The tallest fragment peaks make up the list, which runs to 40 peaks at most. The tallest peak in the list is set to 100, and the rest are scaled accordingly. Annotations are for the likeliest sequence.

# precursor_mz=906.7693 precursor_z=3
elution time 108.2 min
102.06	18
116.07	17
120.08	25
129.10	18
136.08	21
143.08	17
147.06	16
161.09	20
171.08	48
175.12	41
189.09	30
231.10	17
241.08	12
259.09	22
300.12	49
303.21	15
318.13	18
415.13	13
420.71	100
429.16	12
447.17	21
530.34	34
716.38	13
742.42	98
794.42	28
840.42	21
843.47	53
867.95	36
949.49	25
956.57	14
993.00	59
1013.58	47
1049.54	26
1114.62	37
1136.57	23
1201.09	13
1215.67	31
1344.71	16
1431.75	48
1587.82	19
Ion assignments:
102.06  imm. E
120.08  imm. F
136.08  imm. Y
161.09  a2
171.08  b2-H2O
175.12  y1
189.09  b2
231.10  TE internal
241.08  EE-H2O internal
259.09  EE internal
300.12  b3-H2O
303.21  y2
318.13  b3
429.16  b4-H2O
447.17  b4
530.34  y4
716.38  y13++
742.42  y6
794.42  y15++
843.47  y7
867.95  y16++
949.49  y17++
993.00  y18++
1013.58  y9
1049.54  y19++
1114.62  y10
1136.57  y20++
1201.09  y21++
1215.67  y11
1344.71  y12
1431.75  y13
1587.82  y15
What it could be: {"STEEC(pam)LSYFGVSETTGLTPDQVKR": "probable, 90%"}
Modified residues: propionamide on C5 | Theoretical neutral mass: 2717.2854 Da | Matched intensity: 82% | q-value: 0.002 | From protein: Sarcoplasmic/endoplasmic reticulum calcium ATPase 1 (Atp2a1, Q8R429) | Location: 8-31 | Protein's organism: Mus musculus | Precursor neutral mass: 2717.286 Da

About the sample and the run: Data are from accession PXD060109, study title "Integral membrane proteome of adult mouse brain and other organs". This sample is of Mus musculus origin. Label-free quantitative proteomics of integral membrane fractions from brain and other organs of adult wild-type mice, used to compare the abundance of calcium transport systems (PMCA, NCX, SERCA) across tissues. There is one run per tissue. Experimental condition: genotype: wild type; material: skeletal muscle; extract: integral membrane fraction (carbonate-extracted); time: adult. Digestion enzyme: trypsin.